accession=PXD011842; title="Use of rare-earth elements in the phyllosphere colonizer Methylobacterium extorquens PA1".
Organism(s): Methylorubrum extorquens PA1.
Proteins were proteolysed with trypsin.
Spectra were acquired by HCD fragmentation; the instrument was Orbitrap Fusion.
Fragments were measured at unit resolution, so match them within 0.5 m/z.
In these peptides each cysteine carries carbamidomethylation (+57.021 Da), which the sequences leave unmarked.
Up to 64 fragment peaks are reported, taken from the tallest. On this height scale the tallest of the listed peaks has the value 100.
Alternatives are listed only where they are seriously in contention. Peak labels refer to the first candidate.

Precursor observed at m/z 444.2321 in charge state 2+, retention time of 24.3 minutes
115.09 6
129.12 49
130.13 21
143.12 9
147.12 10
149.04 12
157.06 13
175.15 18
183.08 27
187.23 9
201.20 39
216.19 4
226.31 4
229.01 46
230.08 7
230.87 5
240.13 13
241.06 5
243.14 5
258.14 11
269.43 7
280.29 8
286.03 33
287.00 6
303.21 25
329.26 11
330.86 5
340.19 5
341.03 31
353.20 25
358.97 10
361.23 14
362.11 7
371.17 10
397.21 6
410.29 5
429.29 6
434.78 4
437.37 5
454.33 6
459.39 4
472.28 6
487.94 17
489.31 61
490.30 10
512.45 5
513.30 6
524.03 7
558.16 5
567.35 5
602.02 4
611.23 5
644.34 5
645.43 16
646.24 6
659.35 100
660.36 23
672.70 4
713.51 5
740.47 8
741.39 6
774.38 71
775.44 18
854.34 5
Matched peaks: y6 659.35 | y7 774.38 | y4 489.31 | b2 229.01 | a2 201.20 | b3 286.03 | y2 303.21 | y6 13C 660.36 | y7 13C 775.44 | y1 175.15 | y1-H2O 157.06 | a3 258.14 | y4 13C 490.30 | y4-NH3 472.28 | b6-H2O 567.35
Possible identities:
#1 IDGLGEQR	99%
Modifications: none | Monoisotopic mass: 886.4508 Da | Intensity explained: 51% | Bonds covered: 6 of 7 | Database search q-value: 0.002 | Precursor neutral mass: 886.450 Da | Order taken from the database: G5-E6